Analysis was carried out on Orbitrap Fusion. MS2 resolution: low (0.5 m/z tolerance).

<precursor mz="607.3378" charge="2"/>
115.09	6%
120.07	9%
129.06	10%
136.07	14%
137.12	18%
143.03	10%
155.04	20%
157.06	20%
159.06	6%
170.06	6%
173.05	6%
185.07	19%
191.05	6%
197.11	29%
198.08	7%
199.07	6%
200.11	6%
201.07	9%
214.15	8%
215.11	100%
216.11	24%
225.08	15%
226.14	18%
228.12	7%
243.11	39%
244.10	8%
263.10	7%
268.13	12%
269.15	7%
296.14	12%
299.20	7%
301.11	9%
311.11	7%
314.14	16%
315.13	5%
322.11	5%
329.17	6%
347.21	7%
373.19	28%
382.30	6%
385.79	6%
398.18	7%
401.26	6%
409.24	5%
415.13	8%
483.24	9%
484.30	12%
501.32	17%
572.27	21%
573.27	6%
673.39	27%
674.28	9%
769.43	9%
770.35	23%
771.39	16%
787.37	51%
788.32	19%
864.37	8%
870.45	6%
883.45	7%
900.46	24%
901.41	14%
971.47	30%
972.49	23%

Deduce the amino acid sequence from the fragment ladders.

In neutral form, the 2+ precursor at m/z 607.3378 has a mass of 1212.661 Da.

The y ladder begins at 19.018 (water plus a proton) and is read from the C-terminus:
y ion 155.04: +136.02 = a stretch that the mass alone does not identify
y ion 226.14: +71.10 = A
y ion 373.19: +147.05 = F
y ion 501.32: +128.13 = K/Q
y ion 572.27: +70.95 = A
y ion 673.39: +101.12 = T
y ion 787.37: +113.98 = N
y ion 900.46: +113.09 = L/I
y ion 971.47: +71.01 = A
What remains between the final y ion and the whole peptide (MH+)? 242.20 = a gap that may be E + L/I, or K/Q + N (this step gives no order)

b series, N-terminal residue first, counted from a proton (1.007):
b2 243.11: +242.10 = a gap that may be E + L/I, or K/Q + N (this step gives no order)
b3 314.14: +71.03 = A

Combined: (242.10 Da)ALNTA(K/Q)FA(136.02 Da). These steps give only the mass of each gap. Any L could be I.

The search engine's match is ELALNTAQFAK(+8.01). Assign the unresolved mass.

Gap 242.10 -> EL (242.127)
Gap 136.02 -> K(+8.01) (136.109)
Total: 1212.659 Da calculated, 1212.661 Da from the precursor.

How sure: 99%
Matched peaks: imm F = 120.07 | y1-H2O = 137.12 | y1 = 155.04 | a2 = 215.11 | b2-H2O = 225.08 | y2 = 226.14 | b2 = 243.11 | b3-H2O = 296.14 | b3 = 314.14 | y3 = 373.19 | b4-H2O = 409.24 | y4-H2O = 483.24 | y4-NH3 = 484.30 | y4 = 501.32 | y5 = 572.27 | y5 M+1 = 573.27 | y6 = 673.39 | y6 M+1 = 674.28 | y7-NH3 = 770.35 | y7 = 787.37 | y7 M+1 = 788.32 | y8-NH3 = 883.45 | y8 = 900.46 | y8 M+1 = 901.41 | y9 = 971.47 | y9 M+1 = 972.49